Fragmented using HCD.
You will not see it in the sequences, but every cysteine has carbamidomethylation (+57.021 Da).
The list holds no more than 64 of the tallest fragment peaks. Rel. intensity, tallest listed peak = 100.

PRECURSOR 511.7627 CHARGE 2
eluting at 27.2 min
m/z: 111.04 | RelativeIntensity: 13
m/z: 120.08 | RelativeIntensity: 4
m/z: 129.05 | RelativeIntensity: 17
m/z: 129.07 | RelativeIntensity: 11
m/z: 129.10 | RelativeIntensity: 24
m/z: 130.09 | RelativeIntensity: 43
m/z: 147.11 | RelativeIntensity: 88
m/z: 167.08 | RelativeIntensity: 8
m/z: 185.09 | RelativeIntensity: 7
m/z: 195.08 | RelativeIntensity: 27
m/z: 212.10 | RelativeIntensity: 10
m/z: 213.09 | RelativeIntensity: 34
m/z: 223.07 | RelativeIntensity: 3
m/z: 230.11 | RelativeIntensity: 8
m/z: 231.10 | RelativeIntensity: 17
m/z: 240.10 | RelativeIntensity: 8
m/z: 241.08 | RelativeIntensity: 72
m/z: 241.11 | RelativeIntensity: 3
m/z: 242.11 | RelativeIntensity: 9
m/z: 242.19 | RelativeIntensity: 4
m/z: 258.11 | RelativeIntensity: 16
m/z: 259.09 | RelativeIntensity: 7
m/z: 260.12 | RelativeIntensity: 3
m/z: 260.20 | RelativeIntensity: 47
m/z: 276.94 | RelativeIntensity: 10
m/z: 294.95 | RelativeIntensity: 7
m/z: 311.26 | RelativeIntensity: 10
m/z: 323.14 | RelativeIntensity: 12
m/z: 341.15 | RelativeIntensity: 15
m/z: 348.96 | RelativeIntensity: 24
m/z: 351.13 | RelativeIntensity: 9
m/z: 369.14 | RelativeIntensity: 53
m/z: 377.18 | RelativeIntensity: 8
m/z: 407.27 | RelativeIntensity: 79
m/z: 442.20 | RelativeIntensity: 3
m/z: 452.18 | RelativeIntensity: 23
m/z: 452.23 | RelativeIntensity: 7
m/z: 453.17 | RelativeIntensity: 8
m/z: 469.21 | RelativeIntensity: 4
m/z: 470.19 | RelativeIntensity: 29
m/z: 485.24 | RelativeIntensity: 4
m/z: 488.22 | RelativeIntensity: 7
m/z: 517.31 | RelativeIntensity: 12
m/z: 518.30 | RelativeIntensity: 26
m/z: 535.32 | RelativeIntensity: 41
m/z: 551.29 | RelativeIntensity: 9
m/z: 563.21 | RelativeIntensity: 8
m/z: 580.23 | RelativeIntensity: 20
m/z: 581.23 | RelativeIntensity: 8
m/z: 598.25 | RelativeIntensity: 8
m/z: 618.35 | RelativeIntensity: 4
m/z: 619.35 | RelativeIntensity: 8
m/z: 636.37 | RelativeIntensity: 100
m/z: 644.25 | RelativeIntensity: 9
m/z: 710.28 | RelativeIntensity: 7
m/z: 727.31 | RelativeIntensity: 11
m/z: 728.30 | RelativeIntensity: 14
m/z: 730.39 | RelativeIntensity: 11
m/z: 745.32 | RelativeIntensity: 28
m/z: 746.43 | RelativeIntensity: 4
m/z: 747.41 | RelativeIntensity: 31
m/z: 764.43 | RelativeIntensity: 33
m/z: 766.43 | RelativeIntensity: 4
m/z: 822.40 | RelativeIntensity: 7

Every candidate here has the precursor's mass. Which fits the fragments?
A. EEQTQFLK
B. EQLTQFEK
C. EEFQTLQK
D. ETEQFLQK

The answer is A.

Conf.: confident, 99%
Assigned peaks: 120.08 [imm(F)], 129.10 [y1-H2O], 130.09 [y1-NH3], 147.11 [y1], 212.10 [internal QT-H2O], 230.11 [internal QT], 231.10 [a2], 240.10 [internal EQ-H2O], 241.08 [b2-H2O], 242.19 [y2-H2O], 258.11 [internal EQ], 259.09 [b2], 260.20 [y2], 369.14 [b3-H2O], 377.18 [internal TQF], 407.27 [y3], 470.19 [b4-H2O], 517.31 [y4-H2O], 518.30 [y4-NH3], 535.32 [y4], 598.25 [b5-H2O], 619.35 [y5-NH3], 636.37 [y5], 745.32 [b6-H2O], 747.41 [y6-NH3], 764.43 [y6]